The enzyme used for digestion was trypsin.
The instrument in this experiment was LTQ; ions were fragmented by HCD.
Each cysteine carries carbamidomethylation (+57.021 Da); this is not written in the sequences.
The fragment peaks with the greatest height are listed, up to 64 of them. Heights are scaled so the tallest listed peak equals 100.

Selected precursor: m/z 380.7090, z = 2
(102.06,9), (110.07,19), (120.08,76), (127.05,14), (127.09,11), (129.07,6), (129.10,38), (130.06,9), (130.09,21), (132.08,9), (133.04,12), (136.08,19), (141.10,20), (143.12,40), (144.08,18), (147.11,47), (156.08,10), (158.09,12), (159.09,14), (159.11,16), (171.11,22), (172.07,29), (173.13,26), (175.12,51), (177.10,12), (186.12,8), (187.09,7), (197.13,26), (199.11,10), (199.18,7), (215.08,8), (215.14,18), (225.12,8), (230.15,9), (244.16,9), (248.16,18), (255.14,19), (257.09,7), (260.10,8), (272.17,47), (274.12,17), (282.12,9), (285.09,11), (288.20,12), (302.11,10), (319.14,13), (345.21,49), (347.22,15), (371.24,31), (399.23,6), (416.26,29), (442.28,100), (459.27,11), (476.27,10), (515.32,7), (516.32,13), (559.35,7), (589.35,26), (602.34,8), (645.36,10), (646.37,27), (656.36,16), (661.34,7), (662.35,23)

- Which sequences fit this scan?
  NGFAVPR
Chance of being right: 99%

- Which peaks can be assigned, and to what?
  y1 +R = 175.12, y2 +P = 272.17, y3 +V = 371.24, y4 +A = 442.28, y5 +F = 589.35, y6 +G = 646.37, b2 +NG = 172.07, y1-NH3 = 158.09, y2-NH3 = 255.14, b3-NH3 = 302.11, a2 = 144.08, imm. F = 120.08

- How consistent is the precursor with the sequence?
  The calculated value is m/z 380.7087, and the resulting error is +0.9 ppm.